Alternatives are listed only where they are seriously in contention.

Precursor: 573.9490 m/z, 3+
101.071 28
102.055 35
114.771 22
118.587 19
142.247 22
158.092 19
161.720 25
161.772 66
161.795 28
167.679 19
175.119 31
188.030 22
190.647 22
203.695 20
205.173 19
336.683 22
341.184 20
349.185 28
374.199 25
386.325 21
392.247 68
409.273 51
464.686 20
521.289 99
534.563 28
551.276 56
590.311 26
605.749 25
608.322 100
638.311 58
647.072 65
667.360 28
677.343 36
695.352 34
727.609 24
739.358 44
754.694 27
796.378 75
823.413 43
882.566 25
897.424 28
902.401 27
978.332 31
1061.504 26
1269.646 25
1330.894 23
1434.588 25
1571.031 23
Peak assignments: 608.32 b3; 521.29 b2; 796.38 y8; 392.25 b1; 638.31 y6; 551.28 y5; 739.36 y7; 823.41 b5; 677.34 b4-18; 102.06 imm(E); 695.35 b4; 175.12 y1; 897.42 y9; 667.36 a4; 349.19 y3; 101.07 imm(Q); 590.31 b3-18; 158.09 y1-17
Sequences that fit:
- [TMTpro]-SESSQTGTSTTSSR, 99%
Mods: a TMTpro tag on the N-terminus | Chemical formula: C60[13C]7H115N19[15N]2O31 | Calculated mass: 1718.8243 Da | Error: +0.5 ppm | Matched intensity: 51% | Source protein: Eukaryotic translation initiation factor 4B (EIF4B, P23588) | Protein positions: 422-435 | Peptide ends: one end was not made by the enzyme | Stretches of unproven order: none

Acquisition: organism=Homo sapiens. The sample was digested using trypsin. MS/MS on Q Exactive, fragmentation by HCD.